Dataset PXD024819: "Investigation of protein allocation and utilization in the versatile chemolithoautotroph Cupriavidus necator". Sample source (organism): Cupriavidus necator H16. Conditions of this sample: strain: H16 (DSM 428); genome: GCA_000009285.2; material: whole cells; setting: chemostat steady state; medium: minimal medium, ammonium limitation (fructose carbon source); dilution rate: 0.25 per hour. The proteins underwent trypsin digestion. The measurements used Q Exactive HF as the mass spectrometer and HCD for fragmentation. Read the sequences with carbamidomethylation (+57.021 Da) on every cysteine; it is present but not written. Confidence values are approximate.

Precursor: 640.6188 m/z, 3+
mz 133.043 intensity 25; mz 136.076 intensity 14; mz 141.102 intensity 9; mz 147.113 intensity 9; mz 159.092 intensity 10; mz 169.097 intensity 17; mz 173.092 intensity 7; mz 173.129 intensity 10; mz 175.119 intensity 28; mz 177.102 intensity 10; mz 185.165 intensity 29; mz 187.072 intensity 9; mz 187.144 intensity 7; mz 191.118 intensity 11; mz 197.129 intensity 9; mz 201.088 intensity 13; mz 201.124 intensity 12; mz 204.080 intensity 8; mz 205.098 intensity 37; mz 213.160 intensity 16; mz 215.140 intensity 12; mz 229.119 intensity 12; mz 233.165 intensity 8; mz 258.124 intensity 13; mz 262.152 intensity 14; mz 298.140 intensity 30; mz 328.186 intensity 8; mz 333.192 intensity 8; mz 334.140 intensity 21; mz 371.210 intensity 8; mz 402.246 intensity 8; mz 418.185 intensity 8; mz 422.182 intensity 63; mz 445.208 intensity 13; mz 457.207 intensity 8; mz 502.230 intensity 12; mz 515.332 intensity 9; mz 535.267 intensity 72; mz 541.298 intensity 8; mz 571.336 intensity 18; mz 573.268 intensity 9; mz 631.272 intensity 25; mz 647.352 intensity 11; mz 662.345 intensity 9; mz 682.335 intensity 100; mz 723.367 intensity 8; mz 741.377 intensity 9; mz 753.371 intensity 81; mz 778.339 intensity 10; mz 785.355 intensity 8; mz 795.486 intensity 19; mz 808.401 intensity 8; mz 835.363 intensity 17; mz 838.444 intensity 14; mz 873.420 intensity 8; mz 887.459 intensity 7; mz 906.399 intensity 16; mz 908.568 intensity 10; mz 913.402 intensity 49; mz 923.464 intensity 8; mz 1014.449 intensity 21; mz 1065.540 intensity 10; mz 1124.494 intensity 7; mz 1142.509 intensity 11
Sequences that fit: {"FGEPAEFGATCAFLCSR": "99%"}
Molecular formula: C84H122N22O26S2
Intensity explained: 66%
Bond coverage: 14 of 16
Taxon: Cupriavidus necator
Residues the ladder does not order: F1-G2, P4-A5
Fragment matches:
y5 682.335
y6 753.371
y4 535.267
y3 422.182
y7 913.402
b2 205.098
internal-EPA 298.140
y1 175.119
imm. C(cam) 133.043
b6 631.272
b3 334.140
y8 1014.449
b8 835.363
internal-PA 169.097
b9 906.399
y2 262.152
internal-PAEF 445.208
internal-AE 201.088
b5 502.230
y10 1142.509
b7 778.339
a2 177.102
internal-PAEFGA 573.268
internal-GE 187.072
internal-PA-CO 141.102
y7++ 457.207
internal-AT 173.092
y10-H2O 1124.494